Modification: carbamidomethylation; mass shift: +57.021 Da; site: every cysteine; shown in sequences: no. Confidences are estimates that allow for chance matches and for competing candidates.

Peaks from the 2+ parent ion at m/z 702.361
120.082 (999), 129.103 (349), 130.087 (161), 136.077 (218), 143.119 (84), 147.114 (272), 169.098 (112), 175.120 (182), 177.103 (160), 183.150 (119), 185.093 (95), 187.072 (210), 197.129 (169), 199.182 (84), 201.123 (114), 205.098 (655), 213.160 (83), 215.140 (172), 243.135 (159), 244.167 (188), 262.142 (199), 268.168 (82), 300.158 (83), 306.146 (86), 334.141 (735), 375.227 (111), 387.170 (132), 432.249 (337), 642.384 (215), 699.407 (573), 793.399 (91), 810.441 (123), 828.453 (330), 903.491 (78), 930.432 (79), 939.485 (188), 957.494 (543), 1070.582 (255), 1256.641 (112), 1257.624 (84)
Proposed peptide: FGEIEEGPLGLDK
How sure: almost certain
Close rivals: -
Elemental formula: C63H98N14O22 | Monoisotopic mass: 1402.6980 Da | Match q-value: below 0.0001 | Neutral mass: 1402.707 Da | Order not fixed by the main ion series: P8-L9
Ion assignments:
- immonium F, 120.082
- y1-H2O, 129.103
- y1-NH3, 130.087
- y1, 147.114
- a2, 177.103
- internal GE, 187.072
- b2, 205.098
- internal EI-CO, 215.140
- internal EI, 243.135
- y2, 262.142
- internal GPL, 268.168
- internal GEI, 300.158
- a3, 306.146
- b3, 334.141
- y3, 375.227
- y4, 432.249
- y6, 642.384
- y7, 699.407
- y8-H2O, 810.441
- y8, 828.453
- y9-H2O, 939.485
- y9, 957.494
- y10, 1070.582
- y12, 1256.641
- b12, 1257.624

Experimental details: Sample species: Arabidopsis thaliana. Recorded for this sample: strain: Col-0; genotype: wild type; material: seedlings (cotyledons); treatment: lincomycin; time: 6 days after sowing; extract: soluble protein fraction. Cleaved with trypsin. The instrument used was Q Exactive.